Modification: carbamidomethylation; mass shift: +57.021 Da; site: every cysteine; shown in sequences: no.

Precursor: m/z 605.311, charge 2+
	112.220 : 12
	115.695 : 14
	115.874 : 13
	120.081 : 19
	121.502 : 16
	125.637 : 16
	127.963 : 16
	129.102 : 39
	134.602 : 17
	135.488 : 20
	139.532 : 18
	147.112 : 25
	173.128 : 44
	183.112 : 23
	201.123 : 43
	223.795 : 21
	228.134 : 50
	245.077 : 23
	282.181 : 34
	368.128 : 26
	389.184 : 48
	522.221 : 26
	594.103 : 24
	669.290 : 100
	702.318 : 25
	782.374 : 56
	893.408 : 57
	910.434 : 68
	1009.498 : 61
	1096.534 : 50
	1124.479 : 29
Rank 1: LSVQLFDEMK (very strong, 99%)
Share of listed intensity explained: 74%
Backbone bonds with an ion: 7 of 9
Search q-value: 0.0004
Species: Flavobacterium johnsoniae
Measured neutral mass: 1208.607 Da
Ion assignments:
	112.220 : 12 ?
	115.695 : 14 ?
	115.874 : 13 ?
	120.081 : 19 immonium F
	121.502 : 16 ?
	125.637 : 16 ?
	127.963 : 16 ?
	129.102 : 39 y1-H2O
	134.602 : 17 ?
	135.488 : 20 ?
	139.532 : 18 ?
	147.112 : 25 y1
	173.128 : 44 a2
	183.112 : 23 b2-H2O
	201.123 : 43 b2
	223.795 : 21 ?
	228.134 : 50 internal VQ
	245.077 : 23 internal DE
	282.181 : 34 b3-H2O
	368.128 : 26 ?
	389.184 : 48 y3-H2O
	522.221 : 26 y4
	594.103 : 24 ?
	669.290 : 100 y5
	702.318 : 25 ?
	782.374 : 56 y6
	893.408 : 57 y7-NH3
	910.434 : 68 y7
	1009.498 : 61 y8
	1096.534 : 50 y9
	1124.479 : 29 ?

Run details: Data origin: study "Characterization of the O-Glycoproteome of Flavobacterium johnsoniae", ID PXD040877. The specimen is from Flavobacterium johnsoniae UW101. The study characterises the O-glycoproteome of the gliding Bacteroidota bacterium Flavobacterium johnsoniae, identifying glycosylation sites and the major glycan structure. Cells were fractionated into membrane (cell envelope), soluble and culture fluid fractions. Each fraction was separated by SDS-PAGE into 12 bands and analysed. Experimental condition: strain: UW101; extract: SDS-PAGE gel bands, trypsin digest. The peptides come from proteins digested with trypsin. Measured on Orbitrap Fusion Lumos.